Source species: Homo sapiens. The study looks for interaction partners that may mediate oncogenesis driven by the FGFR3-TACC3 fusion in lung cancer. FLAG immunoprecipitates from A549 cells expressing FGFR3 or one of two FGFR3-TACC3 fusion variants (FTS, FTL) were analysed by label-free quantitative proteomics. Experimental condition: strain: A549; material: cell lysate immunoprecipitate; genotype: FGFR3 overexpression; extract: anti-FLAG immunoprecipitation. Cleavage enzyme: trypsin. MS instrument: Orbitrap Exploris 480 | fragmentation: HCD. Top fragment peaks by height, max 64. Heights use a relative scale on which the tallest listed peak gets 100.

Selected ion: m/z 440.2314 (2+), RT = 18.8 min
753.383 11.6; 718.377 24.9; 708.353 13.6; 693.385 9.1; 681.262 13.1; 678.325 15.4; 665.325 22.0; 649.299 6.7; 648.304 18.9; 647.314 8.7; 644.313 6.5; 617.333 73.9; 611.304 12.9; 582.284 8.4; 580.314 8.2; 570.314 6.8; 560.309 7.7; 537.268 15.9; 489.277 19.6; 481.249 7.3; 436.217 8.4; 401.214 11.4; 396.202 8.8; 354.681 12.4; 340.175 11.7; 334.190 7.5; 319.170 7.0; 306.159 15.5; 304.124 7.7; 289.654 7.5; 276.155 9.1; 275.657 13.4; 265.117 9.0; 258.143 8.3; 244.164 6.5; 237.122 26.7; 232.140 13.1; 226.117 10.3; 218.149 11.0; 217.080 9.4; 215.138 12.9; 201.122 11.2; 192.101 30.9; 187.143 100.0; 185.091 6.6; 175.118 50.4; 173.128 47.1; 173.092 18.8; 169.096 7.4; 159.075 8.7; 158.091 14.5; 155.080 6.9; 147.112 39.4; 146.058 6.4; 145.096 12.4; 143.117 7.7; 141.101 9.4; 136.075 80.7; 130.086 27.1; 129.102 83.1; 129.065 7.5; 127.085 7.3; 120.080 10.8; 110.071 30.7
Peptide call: TLQTSMAK
Confidence: 0.99
Elemental formula: C36H66N10O13S
Monoisotopic mass: 878.4532 Da
Error: -5.6 ppm
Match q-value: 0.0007
Organism: Homo sapiens
Stretches of unproven order: T1-L2, S5-M6
Matched peaks: y1 at 147.112, y2 at 218.149, y4 at 436.217, y5 at 537.268, y6 at 665.325, b2 at 215.138, y1-H2O at 129.102, y1-NH3 at 130.086, y2-NH3 at 201.122, y6-H2O at 647.314, y6-NH3 at 648.304, a2 at 187.143
Probably co-isolated: YTGAGLSGR/2 at m/z 441.22, with y1 at 175.118, y2 at 232.140, b2 at 265.117, y3 at 319.170, y5 at 489.277, y6 at 560.309, y7 at 617.333, y8 at 718.377